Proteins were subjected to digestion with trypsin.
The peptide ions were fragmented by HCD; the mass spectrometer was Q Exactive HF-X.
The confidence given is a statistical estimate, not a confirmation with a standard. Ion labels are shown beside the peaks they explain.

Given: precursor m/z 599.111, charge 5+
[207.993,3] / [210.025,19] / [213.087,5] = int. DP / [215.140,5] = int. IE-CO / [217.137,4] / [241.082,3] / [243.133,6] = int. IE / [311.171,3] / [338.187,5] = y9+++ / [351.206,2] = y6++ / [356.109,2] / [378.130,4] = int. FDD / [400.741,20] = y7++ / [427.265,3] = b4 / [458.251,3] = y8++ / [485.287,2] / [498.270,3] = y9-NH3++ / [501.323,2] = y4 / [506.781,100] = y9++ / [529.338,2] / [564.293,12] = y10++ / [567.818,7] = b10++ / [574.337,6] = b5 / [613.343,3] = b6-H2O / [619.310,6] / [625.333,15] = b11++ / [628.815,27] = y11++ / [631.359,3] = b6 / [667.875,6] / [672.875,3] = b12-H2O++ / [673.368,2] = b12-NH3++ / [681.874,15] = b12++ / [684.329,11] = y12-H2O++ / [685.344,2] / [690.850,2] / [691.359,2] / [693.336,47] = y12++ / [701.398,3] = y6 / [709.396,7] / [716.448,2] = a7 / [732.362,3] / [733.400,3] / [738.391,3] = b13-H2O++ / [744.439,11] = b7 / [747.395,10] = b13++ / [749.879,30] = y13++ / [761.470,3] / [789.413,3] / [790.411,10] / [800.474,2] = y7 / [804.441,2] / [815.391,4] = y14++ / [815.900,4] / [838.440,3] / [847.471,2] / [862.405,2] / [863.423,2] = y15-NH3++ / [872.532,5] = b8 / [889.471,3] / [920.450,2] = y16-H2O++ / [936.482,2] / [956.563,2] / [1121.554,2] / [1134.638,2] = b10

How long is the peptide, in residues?
The peptide is 26 residues long.

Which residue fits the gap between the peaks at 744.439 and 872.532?
The peaks are 128.093 apart, matching lysine (K) with residue mass 128.095.

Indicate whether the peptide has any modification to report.
No, there is none to report.

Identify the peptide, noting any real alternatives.
KLNAFGLKFDDLMIEEDPDVAEAVRR
How sure: 0.99
Alternatives: none close